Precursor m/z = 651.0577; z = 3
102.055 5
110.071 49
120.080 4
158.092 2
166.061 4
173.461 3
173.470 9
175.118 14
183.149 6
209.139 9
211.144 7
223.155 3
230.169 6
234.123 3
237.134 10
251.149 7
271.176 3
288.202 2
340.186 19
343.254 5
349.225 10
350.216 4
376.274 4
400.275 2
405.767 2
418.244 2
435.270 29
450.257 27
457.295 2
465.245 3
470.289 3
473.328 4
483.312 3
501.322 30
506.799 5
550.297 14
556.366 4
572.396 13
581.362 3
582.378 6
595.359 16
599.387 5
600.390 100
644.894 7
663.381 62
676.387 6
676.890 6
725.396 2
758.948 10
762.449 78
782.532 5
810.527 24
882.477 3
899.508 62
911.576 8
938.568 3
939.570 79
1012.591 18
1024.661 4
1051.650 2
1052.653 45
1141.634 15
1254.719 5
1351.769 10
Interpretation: (tmt)-LGTVPLEIHVLDFLR, 99%
PTMs: a TMT 6/10/11-plex tag on the N-terminus | Molecular formula: C89[13C]4H152N21[15N]O23 | Mass error: +0.4 ppm | Share of listed intensity explained: 93% | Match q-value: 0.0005 | From protein: non-specific serine/threonine protein kinase (CTHT_0025530, G0S601) | Residues: 1038-1052 | Taxon: Chaetomium thermophilum | Measured neutral mass: 1950.151 Da | Stretches of unproven order: none
Fragment ions: y1 175.118, y2 288.202, y3 435.270, y4 550.297, y5 663.381, y6 762.449, y7 899.508, y7++ 450.257, y8 1012.591, y8++ 506.799, y9 1141.634, y10 1254.719, y11 1351.769, y11++ 676.387, b1 343.254, b2 400.275, b3 501.322, b4 600.390, b6 810.527, b7 939.570, b8 1052.653, b9++ 595.359, b10++ 644.894, b12++ 758.948, y1-NH3 158.092, y2-NH3 271.176, y3-NH3 418.244, y7-NH3 882.477, b3-H2O 483.312, b4-H2O 582.378, a3 473.328, a4 572.396, a6 782.532, a7 911.576, a8 1024.661, internal PL-CO 183.149, internal HV-CO 209.139, internal PL 211.144, internal IH-CO 223.155, internal HV 237.134, internal IH 251.149, internal PLE 340.186, internal IHV 350.216, internal HVLD 465.245, Imm-E 102.055, Imm-H 110.071, Imm-F 120.080, whole tag 230.169, y11++ 13C 676.890

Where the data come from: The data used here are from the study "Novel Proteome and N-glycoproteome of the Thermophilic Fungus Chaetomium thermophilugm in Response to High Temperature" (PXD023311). Sample organism: Thermochaetoides thermophila. Sample details: strain: CGMCC 3.17990; material: mycelium; medium: CCM medium; time: 3 days growth; temperature: 30, 50 and 55 °C mixed in one TMT set; fraction: 5. Cleavage enzyme: trypsin. The fragmentation method was HCD, and the measurements were made on Q Exactive Plus.